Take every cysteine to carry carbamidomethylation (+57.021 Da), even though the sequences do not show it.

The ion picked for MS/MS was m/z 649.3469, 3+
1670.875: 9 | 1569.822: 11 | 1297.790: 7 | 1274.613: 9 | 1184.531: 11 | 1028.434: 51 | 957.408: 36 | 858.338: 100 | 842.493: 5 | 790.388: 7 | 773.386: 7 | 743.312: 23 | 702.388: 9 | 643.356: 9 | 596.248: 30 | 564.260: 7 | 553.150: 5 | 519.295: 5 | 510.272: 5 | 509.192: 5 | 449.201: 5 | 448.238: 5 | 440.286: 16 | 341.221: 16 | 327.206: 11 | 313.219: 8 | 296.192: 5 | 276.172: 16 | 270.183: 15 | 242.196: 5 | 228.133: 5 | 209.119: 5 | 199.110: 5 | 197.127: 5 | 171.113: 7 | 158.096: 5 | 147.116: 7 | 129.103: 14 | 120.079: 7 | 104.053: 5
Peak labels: imm(M) (104.053), imm(F) (120.079), y(1)-H2O (129.103), b(2) (276.172), p-H2O^3 (643.356), y(7) (842.493), y(11) (1274.613), y(14) (1569.822), y(15) (1670.875)
Top candidate: FKTPVVMGDEPDKEILK
Certainty: probable
Modified residues: none
Formula: C88H144N20O27S
Calculated mass: 1945.0231 Da
Share of listed intensity explained: 17%
Backbone bonds with an ion: 4 of 16
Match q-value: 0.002
Neutral mass: 1945.019 Da

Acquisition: The sample was prepared from Actinidia chinensis. Extracellular vesicles (pollensomes) were isolated from the medium of kiwi pollen germinated in vitro and profiled by proteomics. The aim was to characterise the vesicle proteome and its markers such as ALIX homolog. Conditions of this sample: material: extracellular vesicles from pollen; treatment: germinated pollen; medium: germination medium (10% sucrose, boric acid, calcium nitrate). Proteins were cut into peptides with trypsin. What were the spectra measured on? TripleTOF 6600.